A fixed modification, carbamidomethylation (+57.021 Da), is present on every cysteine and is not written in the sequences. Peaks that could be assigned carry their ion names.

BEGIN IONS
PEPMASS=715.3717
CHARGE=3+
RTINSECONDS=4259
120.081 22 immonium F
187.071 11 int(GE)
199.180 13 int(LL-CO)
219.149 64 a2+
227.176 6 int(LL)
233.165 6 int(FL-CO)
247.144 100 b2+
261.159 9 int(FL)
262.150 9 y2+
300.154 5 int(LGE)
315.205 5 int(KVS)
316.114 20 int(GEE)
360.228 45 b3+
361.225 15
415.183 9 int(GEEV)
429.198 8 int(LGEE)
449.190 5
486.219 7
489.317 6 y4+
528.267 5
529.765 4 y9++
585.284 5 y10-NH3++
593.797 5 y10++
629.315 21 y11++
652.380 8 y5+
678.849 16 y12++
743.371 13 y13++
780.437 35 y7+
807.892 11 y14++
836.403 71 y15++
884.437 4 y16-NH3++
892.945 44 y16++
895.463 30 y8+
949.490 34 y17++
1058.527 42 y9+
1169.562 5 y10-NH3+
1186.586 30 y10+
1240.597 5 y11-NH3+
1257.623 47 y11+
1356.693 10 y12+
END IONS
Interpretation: VFLLGEEVAQYDGAYKVSR (confidence 99%)
Calculated monoisotopic mass: 2143.0950 Da
Precursor mass error: -0.8 ppm
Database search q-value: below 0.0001
Protein: Pyruvate dehydrogenase E1 component subunit beta, mitochondrial (Pdhb, Q9D051)
Location: 53-71
Neutral mass: 2143.093 Da

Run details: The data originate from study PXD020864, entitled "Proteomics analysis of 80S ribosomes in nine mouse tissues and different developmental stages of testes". Sample organism: Mus musculus. Recorded for this sample: material: kidney; time: adult; extract: 80S ribosome (monosome) proteins. Digestion enzyme: trypsin. Fragmentation by HCD; spectra measured on Orbitrap Fusion Lumos.